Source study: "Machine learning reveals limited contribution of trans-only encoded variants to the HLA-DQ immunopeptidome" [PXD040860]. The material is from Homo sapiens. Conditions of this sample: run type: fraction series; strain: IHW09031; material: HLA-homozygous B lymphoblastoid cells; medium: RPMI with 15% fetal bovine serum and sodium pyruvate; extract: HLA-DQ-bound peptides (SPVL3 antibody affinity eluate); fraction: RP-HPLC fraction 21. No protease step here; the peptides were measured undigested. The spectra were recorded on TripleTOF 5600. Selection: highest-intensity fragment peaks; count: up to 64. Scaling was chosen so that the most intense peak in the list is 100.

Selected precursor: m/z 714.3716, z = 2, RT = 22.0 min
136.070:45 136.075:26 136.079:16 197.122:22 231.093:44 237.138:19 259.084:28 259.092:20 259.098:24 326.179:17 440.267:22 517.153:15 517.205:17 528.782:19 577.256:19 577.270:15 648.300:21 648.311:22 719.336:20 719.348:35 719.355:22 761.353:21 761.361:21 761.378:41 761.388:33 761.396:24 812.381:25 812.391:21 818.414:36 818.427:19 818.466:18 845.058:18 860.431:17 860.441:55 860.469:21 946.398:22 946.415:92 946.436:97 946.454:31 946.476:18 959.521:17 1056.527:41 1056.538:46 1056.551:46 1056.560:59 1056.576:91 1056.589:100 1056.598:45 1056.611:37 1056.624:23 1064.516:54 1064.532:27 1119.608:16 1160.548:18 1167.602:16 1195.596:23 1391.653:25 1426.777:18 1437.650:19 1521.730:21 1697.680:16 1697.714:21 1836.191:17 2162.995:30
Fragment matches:
577.256 → y5
648.300 → y6 +A
761.378 → y7 +I
860.441 → y8 +V
959.521 → y9 +V
1056.576 → y10 +P
528.782 → y10++
259.092 → b2 +EE
231.093 → a2
Putative IDs:
* EEIPVVIAASEDR [0.99]
PTMs: none
Mass error: -1.2 ppm
Backbone bonds with an ion: 7 of 12
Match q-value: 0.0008
Protein match: Glycosyltransferase 8 domain-containing protein 1 (GLT8D1, Q68CQ7)
Residues: 64-76
Neutral mass: 1426.729 Da